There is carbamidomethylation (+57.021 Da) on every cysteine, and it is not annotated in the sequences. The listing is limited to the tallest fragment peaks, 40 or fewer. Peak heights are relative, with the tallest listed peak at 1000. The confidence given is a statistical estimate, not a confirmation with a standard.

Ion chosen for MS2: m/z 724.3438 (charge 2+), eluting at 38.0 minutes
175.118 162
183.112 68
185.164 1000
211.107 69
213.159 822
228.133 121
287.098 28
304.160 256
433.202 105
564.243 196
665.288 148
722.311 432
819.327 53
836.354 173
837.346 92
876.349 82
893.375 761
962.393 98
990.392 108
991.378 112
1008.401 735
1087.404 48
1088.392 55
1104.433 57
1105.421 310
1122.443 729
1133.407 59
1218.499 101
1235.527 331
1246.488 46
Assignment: LVINN[+0.9840]GNGTMEER (confident, 99%)
Mods: deamidation on N5
Intensity explained: 93%
Neutral mass: 1446.673 Da
What each peak is: 175.12 -> y1+ | 185.16 -> a2+ | 213.16 -> b2+ | 228.13 -> internal IN | 287.10 -> internal NN[+0.9840]G | 304.16 -> y2+ | 433.20 -> y3+ | 564.24 -> y4+ | 665.29 -> y5+ | 722.31 -> y6+ | 819.33 -> y7-NH3+ | 836.35 -> y7+ | 876.35 -> y8-NH3+ | 893.38 -> y8+ | 990.39 -> y9-H2O+ | 991.38 -> y9-NH3+ | 1008.40 -> y9+ | 1104.43 -> y10-H2O+ | 1105.42 -> y10-NH3+ | 1122.44 -> y10+ | 1218.50 -> y11-NH3+ | 1235.53 -> y11+

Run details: Sample organism: Bos taurus. Sample conditions: strain: TBL20 (BL20 infected with Theileria annulata Hissar); material: extracellular vesicles from culture supernatant; treatment: Theileria annulata infection; time: 12 hours conditioning; medium: RPMI with 20% EV-depleted fetal calf serum; extract: ultracentrifugation EV pellet, tryptic digest. Proteins were cut into peptides with trypsin. Acquisition instrument: Q Exactive.